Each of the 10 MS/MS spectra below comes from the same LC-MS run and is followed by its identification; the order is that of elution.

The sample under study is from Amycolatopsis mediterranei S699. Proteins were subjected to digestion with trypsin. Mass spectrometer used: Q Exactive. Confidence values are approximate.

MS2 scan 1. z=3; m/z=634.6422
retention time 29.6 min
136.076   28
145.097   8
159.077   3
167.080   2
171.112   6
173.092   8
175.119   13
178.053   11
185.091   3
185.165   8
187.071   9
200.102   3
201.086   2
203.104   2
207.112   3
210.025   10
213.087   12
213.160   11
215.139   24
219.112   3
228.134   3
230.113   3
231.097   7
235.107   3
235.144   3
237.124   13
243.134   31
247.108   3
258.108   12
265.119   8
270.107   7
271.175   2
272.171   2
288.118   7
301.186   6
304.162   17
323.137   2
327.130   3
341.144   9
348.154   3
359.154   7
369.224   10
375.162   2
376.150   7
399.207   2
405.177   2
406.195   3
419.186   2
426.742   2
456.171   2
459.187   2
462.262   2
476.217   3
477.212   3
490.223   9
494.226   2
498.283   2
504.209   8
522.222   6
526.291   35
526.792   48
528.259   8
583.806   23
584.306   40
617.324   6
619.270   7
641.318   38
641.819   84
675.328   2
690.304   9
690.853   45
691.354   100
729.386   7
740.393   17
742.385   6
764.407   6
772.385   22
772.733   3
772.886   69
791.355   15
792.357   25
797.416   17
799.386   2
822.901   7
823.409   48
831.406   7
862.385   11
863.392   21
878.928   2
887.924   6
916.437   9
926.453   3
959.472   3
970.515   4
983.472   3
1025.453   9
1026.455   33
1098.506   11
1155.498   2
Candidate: AGETYVDDGAAAGAQRPPR
Match probability: 99%
Chemical formula: C79H124N26O29
Error: +1.1 ppm
Intensity explained: 24%
Bonds covered: 11 of 18
Source protein: TIGR03084 family protein (RAM_14660, A0A9R0NVI9)
Residues: 75-93
Species: Amycolatopsis mediterranei
Annotation:
* 136.08 = Imm-Y
* 175.12 = y1
* 200.10 = int GAA
* 230.11 = a3
* 258.11 = b3
* 270.11 = int GET-H2O
* 272.17 = y2
* 288.12 = int GET
* 341.14 = b4-H2O
* 359.15 = b4
* 369.22 = y3
* 426.74 = y8++
* 462.26 = y9++
* 494.23 = a5
* 504.21 = b5-H2O
* 522.22 = b5
* 526.29 = y11++
* 583.81 = y12++
* 641.32 = y13++
* 690.85 = y14++
* 772.39 = y15++
* 822.90 = y16++
Likely co-fragmented peptide: LEYATAEADER [z=2] - b2 243.13, y2 304.16, b3 406.20, y3 419.19, y4 490.22, y5 619.27, y6 690.30, y7 791.36, y8 862.39, y9 1025.45

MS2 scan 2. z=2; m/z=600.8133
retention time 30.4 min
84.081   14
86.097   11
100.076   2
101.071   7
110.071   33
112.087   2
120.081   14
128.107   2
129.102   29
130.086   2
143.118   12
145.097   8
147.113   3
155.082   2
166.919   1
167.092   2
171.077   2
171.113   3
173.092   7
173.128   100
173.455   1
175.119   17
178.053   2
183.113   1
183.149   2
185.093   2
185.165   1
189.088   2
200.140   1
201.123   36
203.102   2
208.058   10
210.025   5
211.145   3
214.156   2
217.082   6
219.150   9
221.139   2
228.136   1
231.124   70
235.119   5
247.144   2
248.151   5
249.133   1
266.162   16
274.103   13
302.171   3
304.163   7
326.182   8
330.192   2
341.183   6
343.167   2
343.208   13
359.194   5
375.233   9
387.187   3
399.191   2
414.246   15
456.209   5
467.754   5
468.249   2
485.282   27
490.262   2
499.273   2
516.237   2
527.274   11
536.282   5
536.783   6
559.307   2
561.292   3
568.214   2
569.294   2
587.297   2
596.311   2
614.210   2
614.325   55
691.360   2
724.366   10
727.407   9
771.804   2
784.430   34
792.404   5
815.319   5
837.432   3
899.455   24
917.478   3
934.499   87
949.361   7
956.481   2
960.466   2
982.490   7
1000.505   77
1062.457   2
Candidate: TVTDGIEAAPAR
Match probability: 99%
Chemical formula: C50H85N15O19
Error: -2.1 ppm
Intensity explained: 51%
Bonds covered: 9 of 11
Source protein: Dihydroxy-acid dehydratase (ilvD, A0A9R0P4I8)
Residues: 11-22
Species: Amycolatopsis mediterranei
Annotation:
* 86.10 = Imm-L/I
* 112.09 = Imm-R-NH3
* 143.12 = int GI-CO
* 171.11 = int GI
* 173.13 = a2
* 175.12 = y1
* 183.11 = b2-H2O
* 189.09 = int TD-CO
* 201.12 = b2
* 217.08 = int TD
* 274.10 = int TDG
* 302.17 = b3
* 326.18 = y3-NH3
* 343.21 = y3
* 387.19 = int TDGI
* 399.19 = b4-H2O
* 414.25 = y4
* 456.21 = b5-H2O
* 485.28 = y5
* 559.31 = a6
* 569.29 = b6-H2O
* 587.30 = b6
* 596.31 = y6-H2O
* 614.33 = y6
* 727.41 = y7
* 784.43 = y8
* 899.46 = y9
* 982.49 = y10-H2O
* 1000.51 = y10

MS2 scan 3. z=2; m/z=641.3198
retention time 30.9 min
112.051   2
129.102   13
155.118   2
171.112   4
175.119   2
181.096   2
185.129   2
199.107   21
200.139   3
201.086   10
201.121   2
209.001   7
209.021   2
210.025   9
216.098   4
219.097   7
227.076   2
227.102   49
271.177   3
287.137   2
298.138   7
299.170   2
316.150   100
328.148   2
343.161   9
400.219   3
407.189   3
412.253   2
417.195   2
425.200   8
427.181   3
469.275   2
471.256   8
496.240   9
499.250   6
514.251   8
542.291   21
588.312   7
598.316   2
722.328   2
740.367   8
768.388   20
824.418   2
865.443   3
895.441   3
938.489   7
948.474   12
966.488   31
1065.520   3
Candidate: AKAEAAPEPTPEA
Match probability: 99%
Chemical formula: C55H88N14O21
Error: +0.2 ppm
Intensity explained: 79%
Bonds covered: 9 of 12
Source protein: Translation initiation factor IF-3 (infC, A0A9R0UBG6)
Residues: 163-175
Species: Amycolatopsis mediterranei
Annotation:
* 171.11 = int PT-CO
* 181.10 = int PT-H2O
* 199.11 = int PT
* 200.14 = b2
* 201.09 = y2-H2O
* 219.10 = y2
* 227.10 = int PE
* 271.18 = b3
* 298.14 = y3-H2O
* 316.15 = y3
* 328.15 = int EPT
* 343.16 = int AEAA
* 400.22 = b4
* 417.20 = y4
* 425.20 = int PEPT
* 471.26 = b5
* 496.24 = y5-H2O
* 514.25 = y5
* 542.29 = b6
* 722.33 = y7-H2O
* 768.39 = b8
* 865.44 = b9
* 938.49 = a10
* 948.47 = b10-H2O
* 966.49 = b10

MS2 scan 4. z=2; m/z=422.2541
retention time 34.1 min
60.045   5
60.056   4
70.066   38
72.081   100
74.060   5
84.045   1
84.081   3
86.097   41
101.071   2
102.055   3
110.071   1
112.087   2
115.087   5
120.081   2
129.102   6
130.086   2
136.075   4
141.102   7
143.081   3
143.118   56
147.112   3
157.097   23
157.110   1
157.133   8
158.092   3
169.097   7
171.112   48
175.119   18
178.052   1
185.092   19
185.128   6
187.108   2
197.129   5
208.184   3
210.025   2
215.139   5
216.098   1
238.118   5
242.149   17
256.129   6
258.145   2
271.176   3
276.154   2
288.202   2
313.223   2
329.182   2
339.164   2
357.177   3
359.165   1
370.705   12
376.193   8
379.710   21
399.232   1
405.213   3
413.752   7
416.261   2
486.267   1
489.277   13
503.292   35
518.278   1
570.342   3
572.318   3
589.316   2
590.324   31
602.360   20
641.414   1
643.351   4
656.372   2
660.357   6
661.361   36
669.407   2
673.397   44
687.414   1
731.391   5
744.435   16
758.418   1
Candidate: VAAVSQLR
Match probability: 90%
Chemical formula: C36H66N12O11
Error: -4.4 ppm
Intensity explained: 57%
Bonds covered: 7 of 7
Source protein: Oxidoreductase (RAM_15125, A0A9R0NVR0)
Residues: 335-342
Species: Amycolatopsis mediterranei
Annotation:
* 60.05 = Imm-S
* 72.08 = Imm-V
* 84.05 = Imm-Q-NH3
* 86.10 = Imm-L/I
* 101.07 = Imm-Q
* 112.09 = Imm-R-NH3
* 115.09 = int AA-CO
* 143.08 = int AA
* 143.12 = a2
* 158.09 = y1-NH3
* 169.10 = int VS-H2O
* 171.11 = b2
* 175.12 = y1
* 187.11 = int VS
* 216.10 = int SQ
* 242.15 = b3
* 258.15 = int AVS
* 271.18 = y2-NH3
* 288.20 = y2
* 329.18 = int SQL
* 399.23 = y3-NH3
* 416.26 = y3
* 486.27 = y4-NH3
* 503.29 = y4
* 602.36 = y5
* 656.37 = y6-NH3
* 673.40 = y6
* 744.44 = y7
Likely co-fragmented peptide: LAAALEEK [z=2] - y1 147.11, b2 185.13, y2 276.15, y4 518.28, y5 589.32, y6 660.36, y7 731.39

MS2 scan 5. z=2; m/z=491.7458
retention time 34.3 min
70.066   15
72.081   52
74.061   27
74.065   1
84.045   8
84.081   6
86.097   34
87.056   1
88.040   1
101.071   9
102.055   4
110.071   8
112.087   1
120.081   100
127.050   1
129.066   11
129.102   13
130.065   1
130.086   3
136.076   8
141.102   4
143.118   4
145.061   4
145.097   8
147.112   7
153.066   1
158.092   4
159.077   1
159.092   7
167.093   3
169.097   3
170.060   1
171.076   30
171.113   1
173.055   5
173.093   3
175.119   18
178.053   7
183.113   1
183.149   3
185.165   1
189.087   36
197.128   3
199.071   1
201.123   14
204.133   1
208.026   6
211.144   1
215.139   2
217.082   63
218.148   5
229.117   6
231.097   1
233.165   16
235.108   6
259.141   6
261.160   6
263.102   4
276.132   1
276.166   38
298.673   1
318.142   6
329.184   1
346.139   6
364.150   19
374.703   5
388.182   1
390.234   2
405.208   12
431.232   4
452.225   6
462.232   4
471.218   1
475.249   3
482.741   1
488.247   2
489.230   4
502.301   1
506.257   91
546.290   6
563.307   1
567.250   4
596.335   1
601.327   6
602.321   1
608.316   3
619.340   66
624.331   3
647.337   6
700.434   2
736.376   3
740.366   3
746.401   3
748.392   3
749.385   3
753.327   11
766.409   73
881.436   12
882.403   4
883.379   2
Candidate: TDFLTETR
Match probability: 99%
Chemical formula: C42H67N11O16
Error: +0.3 ppm
Intensity explained: 67%
Bonds covered: 7 of 7
Source protein: Large ribosomal subunit assembly factor BipA (bipA, A0A9R0P5I1)
Residues: 485-492
Species: Amycolatopsis mediterranei
Annotation:
* 74.06 = a1
* 84.05 = Imm-E-H2O
* 86.10 = Imm-L/I
* 88.04 = Imm-D
* 102.06 = Imm-E
* 112.09 = Imm-R-NH3
* 120.08 = Imm-F
* 158.09 = y1-NH3
* 175.12 = y1
* 189.09 = a2
* 197.13 = int LT-H2O
* 199.07 = b2-H2O
* 215.14 = int LT
* 217.08 = b2
* 231.10 = int TE
* 233.17 = int FL-CO
* 235.11 = int DF-CO
* 259.14 = y2-NH3
* 261.16 = int FL
* 263.10 = int DF
* 276.17 = y2
* 346.14 = b3-H2O
* 364.15 = b3
* 374.70 = y6-H2O++
* 388.18 = y3-NH3
* 405.21 = y3
* 482.74 = precursor-H2O++
* 488.25 = y4-H2O
* 489.23 = y4-NH3
* 506.26 = y4
* 601.33 = y5-H2O
* 619.34 = y5
* 748.39 = y6-H2O
* 749.39 = y6-NH3
* 766.41 = y6
* 881.44 = y7

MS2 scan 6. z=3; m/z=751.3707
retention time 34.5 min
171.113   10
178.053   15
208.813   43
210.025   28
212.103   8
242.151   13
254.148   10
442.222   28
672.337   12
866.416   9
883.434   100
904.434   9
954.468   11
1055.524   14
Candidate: GIAVNQDGASNGLTAPNGPSQQR
Match probability: 90%
Chemical formula: C91H150N32O35
Error: -1.7 ppm
Intensity explained: 66%
Bonds covered: 6 of 22
Source protein: 6-deoxyerythronolide-B synthase (RAM_03170, A0A9R0NR77)
Residues: 297-319
Species: Amycolatopsis mediterranei
Annotation:
* 171.11 = b2
* 212.10 = int PN
* 242.15 = b3
* 442.22 = y8++
* 672.34 = y6
* 866.42 = y8-NH3
* 883.43 = y8
* 954.47 = y9
* 1055.52 = y10

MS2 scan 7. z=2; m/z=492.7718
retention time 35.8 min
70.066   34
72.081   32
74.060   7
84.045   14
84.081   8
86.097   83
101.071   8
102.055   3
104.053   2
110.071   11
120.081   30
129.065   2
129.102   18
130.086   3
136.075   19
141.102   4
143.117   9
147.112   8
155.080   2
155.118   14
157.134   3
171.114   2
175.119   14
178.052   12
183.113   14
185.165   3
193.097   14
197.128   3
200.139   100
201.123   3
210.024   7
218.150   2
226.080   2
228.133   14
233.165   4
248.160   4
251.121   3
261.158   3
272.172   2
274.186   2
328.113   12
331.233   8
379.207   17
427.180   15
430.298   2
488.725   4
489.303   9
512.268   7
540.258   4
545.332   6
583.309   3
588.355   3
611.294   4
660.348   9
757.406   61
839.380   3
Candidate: NIPDDVLAK
Match probability: 99%
Chemical formula: C43H73N11O15
Error: +0.3 ppm
Intensity explained: 63%
Bonds covered: 7 of 8
Source protein: Membrane dipeptidase (RAM_44165, A0A9R0P6U1)
Residues: 231-239
Species: Amycolatopsis mediterranei
Annotation:
* 70.07 = Imm-P
* 72.08 = Imm-V
* 84.08 = Imm-K-NH3
* 86.10 = Imm-L/I
* 129.10 = y1-H2O
* 130.09 = y1-NH3
* 147.11 = y1
* 200.14 = a2
* 201.12 = y2-NH3
* 218.15 = y2
* 228.13 = b2
* 328.11 = int PDD
* 331.23 = y3
* 379.21 = y7++
* 427.18 = int PDDV
* 430.30 = y4
* 545.33 = y5
* 660.35 = y6
* 757.41 = y7

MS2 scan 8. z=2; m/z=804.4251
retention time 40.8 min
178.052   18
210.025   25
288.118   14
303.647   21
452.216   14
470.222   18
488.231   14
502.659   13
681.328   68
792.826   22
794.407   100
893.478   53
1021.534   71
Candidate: VTTDAVQVLGGAGYTR
Match probability: 90%
Chemical formula: C69H114N20O24
Error: +2.6 ppm
Intensity explained: 75%
Bonds covered: 5 of 15
Source protein: Acyl-CoA dehydrogenase domain-containing protein (RAM_43275, A0A9R0P6I2)
Residues: 328-343
Species: Amycolatopsis mediterranei
Annotation:
* 288.12 = int TDA
* 470.22 = b5-H2O
* 488.23 = b5
* 681.33 = y7
* 794.41 = y8
* 893.48 = y9
* 1021.53 = y10

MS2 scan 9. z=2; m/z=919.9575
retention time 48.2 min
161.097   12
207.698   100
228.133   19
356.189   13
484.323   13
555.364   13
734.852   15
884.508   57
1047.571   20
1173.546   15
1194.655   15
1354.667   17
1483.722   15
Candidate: VQQEC(cam)FYSLEAPVLR
Match probability: 99%
Chemical formula: C82H127N21O25S
Error: -1.5 ppm
Intensity explained: 56%
Bonds covered: 8 of 14
Source protein: Pyruvate dehydrogenase E1 component subunit beta (RAM_47270, A0A9R0UE81)
Residues: 282-296
Species: Amycolatopsis mediterranei
Annotation:
* 228.13 = b2
* 356.19 = b3
* 484.32 = y4
* 555.36 = y5
* 884.51 = y8
* 1047.57 = y9
* 1194.66 = y10
* 1354.67 = y11
* 1483.72 = y12

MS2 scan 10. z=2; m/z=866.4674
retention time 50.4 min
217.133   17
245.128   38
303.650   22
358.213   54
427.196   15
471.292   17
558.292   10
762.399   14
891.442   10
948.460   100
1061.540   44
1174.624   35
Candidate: EAPFLLIGEGTSEIQK
Match probability: 90%
Chemical formula: C78H126N18O26
Error: +6.5 ppm
Intensity explained: 90%
Bonds covered: 5 of 15
Source protein: Acyl-CoA dehydrogenase domain-containing protein (RAM_05480, A0A9R0NS00)
Residues: 368-383
Species: Amycolatopsis mediterranei
Annotation:
* 217.13 = int PF-CO
* 245.13 = int PF
* 358.21 = int PFL
* 427.20 = b4-H2O
* 558.29 = b5
* 762.40 = y7
* 891.44 = y8
* 948.46 = y9
* 1061.54 = y10
* 1174.62 = y11